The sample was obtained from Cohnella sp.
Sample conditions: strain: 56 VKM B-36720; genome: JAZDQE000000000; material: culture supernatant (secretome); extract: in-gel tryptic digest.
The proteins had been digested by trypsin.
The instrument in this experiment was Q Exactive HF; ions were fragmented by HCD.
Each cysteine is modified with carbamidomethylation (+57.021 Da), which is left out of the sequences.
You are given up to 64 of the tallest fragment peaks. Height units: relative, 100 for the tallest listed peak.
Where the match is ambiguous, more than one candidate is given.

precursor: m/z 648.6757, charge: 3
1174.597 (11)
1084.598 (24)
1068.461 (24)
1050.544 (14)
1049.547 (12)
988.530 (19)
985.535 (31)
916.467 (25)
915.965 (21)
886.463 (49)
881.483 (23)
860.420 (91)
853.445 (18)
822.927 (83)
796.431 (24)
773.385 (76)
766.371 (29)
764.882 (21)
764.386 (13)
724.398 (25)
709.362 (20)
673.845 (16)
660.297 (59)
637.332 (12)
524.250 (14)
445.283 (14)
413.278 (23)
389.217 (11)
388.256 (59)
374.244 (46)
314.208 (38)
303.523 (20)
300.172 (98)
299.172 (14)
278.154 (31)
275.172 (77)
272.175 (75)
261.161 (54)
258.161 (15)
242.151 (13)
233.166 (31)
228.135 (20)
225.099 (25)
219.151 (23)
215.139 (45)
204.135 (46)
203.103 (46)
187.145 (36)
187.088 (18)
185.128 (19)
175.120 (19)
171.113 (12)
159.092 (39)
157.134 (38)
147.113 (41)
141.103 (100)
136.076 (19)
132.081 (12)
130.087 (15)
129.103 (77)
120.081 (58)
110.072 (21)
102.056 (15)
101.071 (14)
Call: IWVQAATWKPGADIEMK
Confidence in the match: secure, 99%
Elemental formula: C90H138N22O24S
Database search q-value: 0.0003
Precursor neutral mass: 1943.005 Da
Annotation:
1174.597 (11) "y(10)"
1084.598 (24) "b(9)"
1068.461 (24) "?"
1050.544 (14) "?"
1049.547 (12) "?"
988.530 (19) "?"
985.535 (31) "?"
916.467 (25) "y(16)^2+ 13C"
915.965 (21) "y(16)^2+"
886.463 (49) "?"
881.483 (23) "?"
860.420 (91) "y(8)"
853.445 (18) "?"
822.927 (83) "y(15)^2+"
796.431 (24) "?"
773.385 (76) "y(14)^2+"
766.371 (29) "?"
764.882 (21) "y(14)-NH3^2+"
764.386 (13) "y(14)-H2O^2+"
724.398 (25) "?"
709.362 (20) "y(13)^2+"
673.845 (16) "y(12)^2+"
660.297 (59) "?"
637.332 (12) "?"
524.250 (14) "?"
445.283 (14) "?"
413.278 (23) "?"
389.217 (11) "?"
388.256 (59) "?"
374.244 (46) "?"
314.208 (38) "?"
303.523 (20) "?"
300.172 (98) "b(2)"
299.172 (14) "int(VQA)"
278.154 (31) "y(2)"
275.172 (77) "?"
272.175 (75) "a(2)"
261.161 (54) "?"
258.161 (15) "?"
242.151 (13) "?"
233.166 (31) "?"
228.135 (20) "?"
225.099 (25) "?"
219.151 (23) "?"
215.139 (45) "?"
204.135 (46) "?"
203.103 (46) "?"
187.145 (36) "?"
187.088 (18) "?"
185.128 (19) "?"
175.120 (19) "?"
171.113 (12) "?"
159.092 (39) "imm. W"
157.134 (38) "?"
147.113 (41) "y(1)"
141.103 (100) "?"
136.076 (19) "?"
132.081 (12) "?"
130.087 (15) "y(1)-NH3"
129.103 (77) "y(1)-H2O"
120.081 (58) "?"
110.072 (21) "?"
102.056 (15) "imm. E"
101.071 (14) "imm. Q"